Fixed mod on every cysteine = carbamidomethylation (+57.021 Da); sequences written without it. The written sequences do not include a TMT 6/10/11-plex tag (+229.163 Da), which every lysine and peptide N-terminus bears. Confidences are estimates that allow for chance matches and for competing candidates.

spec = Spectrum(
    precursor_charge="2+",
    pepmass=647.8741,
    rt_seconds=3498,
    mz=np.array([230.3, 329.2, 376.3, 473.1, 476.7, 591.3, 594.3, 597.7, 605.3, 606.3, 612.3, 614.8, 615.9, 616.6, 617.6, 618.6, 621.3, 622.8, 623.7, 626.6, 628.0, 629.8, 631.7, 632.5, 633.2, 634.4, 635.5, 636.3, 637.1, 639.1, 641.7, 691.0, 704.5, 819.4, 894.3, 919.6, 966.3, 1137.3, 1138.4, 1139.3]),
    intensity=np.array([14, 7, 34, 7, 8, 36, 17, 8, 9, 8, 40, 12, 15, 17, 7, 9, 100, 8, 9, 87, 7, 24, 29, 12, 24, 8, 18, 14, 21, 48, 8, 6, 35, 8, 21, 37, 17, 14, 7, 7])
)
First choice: VFDVNDK - firm, 98%
Error: +0.2 ppm
Share of listed intensity explained: 29%
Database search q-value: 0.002
Source protein: Ephrin-A5 (EFNA5, P52803)
What each peak is: 376.3 y1, 605.3 y3, 704.5 y4, 819.4 y5, 966.3 y6, 329.2 b1, 591.3 b3, 919.6 b6, 473.1 y2-H2O, 639.1 p-H2O++

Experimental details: Sample origin: Homo sapiens. Proteins were cut into peptides with trypsin. The mass spectrometer used was Orbitrap Fusion, with CID as the fragmentation method. Fragments were measured at unit resolution, so match them within 0.5 m/z.